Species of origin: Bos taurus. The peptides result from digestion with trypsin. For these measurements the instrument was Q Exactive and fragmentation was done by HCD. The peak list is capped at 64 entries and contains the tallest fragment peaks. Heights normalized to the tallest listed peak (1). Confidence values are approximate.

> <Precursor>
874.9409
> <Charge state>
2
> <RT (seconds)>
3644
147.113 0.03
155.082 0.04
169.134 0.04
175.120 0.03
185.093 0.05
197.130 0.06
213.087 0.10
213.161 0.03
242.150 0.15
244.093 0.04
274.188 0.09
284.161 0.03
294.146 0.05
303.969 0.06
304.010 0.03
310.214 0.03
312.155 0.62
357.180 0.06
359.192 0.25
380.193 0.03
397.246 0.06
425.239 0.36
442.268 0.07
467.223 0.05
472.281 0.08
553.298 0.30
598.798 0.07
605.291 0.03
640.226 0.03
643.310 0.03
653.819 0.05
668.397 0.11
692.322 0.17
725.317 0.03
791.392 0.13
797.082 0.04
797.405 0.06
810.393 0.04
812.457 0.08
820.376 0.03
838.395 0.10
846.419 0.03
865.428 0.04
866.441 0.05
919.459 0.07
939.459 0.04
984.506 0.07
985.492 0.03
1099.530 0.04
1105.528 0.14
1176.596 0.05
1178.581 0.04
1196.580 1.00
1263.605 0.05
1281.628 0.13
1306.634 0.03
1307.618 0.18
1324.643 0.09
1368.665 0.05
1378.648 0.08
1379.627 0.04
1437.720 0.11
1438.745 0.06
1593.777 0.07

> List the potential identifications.
DPVLQPDGDGSPVLPDK (prob. 0.99)

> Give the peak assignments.
- y12, 1196.580
- b3, 312.155
- b4, 425.239
- b5, 553.298
- y3, 359.192
- y13-NH3, 1307.618
- LQ internal, 242.150
- y14, 1437.720
- y6, 668.397
- b2, 213.087
- y13, 1324.643
- y8, 812.457
- y4, 472.281
- y10, 984.506
- y12²⁺, 598.798
- PV internal, 197.130
- a4, 397.246
- y13-H2O²⁺, 653.819
- b3-H2O, 294.146
- a2, 185.093
- y11, 1099.530
- PV-CO internal, 169.134
- y12-H2O, 1178.581
- PVL internal, 310.214
- a3, 284.161
- y1, 147.113
- VL internal, 213.161
- y13-H2O, 1306.634

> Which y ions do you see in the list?
y1, y3, y4, y6, y8, y10, y11, y12, y13 and y14.

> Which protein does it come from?
ADP-ribosylation factor-like protein 6-interacting protein 6 (ARL6IP6, Q3MHM8), residues 70 to 86.

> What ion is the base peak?
The identity of the m/z 1196.580 peak is y12: the last 12 residues (PDGDGSPVLPDK), charge 1+.

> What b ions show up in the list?
b2, b3, b4 and b5.